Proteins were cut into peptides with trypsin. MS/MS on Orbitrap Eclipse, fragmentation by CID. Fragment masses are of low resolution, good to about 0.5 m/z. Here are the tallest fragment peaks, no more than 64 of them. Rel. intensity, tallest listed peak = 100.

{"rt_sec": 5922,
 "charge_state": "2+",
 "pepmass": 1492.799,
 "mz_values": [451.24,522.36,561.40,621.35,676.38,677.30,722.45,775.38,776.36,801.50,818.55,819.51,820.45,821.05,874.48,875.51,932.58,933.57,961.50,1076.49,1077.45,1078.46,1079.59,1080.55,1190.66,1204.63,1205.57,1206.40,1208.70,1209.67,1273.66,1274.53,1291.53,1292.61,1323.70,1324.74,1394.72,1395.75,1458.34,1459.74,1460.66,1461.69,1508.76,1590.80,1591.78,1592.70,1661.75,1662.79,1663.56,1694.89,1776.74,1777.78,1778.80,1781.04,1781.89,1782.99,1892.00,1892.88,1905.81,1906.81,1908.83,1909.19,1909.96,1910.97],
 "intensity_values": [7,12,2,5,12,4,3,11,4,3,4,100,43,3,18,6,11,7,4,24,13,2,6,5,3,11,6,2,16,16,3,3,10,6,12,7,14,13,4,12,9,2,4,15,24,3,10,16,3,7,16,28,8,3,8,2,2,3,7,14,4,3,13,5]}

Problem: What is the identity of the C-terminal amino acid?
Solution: The residue is lysine (K).

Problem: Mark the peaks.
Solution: 819.51 (y5) | 820.45 (y5 M+1) | 1076.49 (b8) | 874.48 (b6) | 1776.74 (b14) | 1208.70 (y8) | 1590.80 (b12) | 1394.72 (y10) | 1395.75 (y10 M+1) | 1077.45 (b8 M+1) | 522.36 (y2) | 676.38 (b4) | 1323.70 (y9) | 1459.74 (b11-H2O) | 932.58 (y6) | 1204.63 (b9) | 775.38 (b5) | 1291.53 (b10) | 1661.75 (b13) | 1324.74 (y9 M+1) | 451.24 (y1) | 1905.81 (b15) | 1079.59 (y7) | 875.51 (b6 M+1) | 1205.57 (b9 M+1) | 1292.61 (b10 M+1) | 1080.55 (y7 M+1) | 621.35 (y3) | 776.36 (b5 M+1) | 961.50 (b7) | 677.30 (b4 M+1) | 801.50 (y5-H2O) | 1190.66 (y8-H2O) | 1274.53 (b10-NH3) | 1781.04 (y13) | 1273.66 (b10-H2O) | 1892.88 (y14-NH3 M+1) | 722.45 (y4) | 1892.00 (y14-NH3) | 561.40 (b3)

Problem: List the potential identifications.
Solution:
  (+304.21)-NAADVVSDQSWLADEFIPTVAK(+304.21)	0.99

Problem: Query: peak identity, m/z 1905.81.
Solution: The ion observed at m/z 1905.81 is b15. It represents the first 15 residues (NAADVVSDQSWLADE), charge 1+.

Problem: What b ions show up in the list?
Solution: b3, b4, b5, b6, b7, b8, b9, b10, b12, b13, b14 and b15.

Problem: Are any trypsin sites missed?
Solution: None were missed.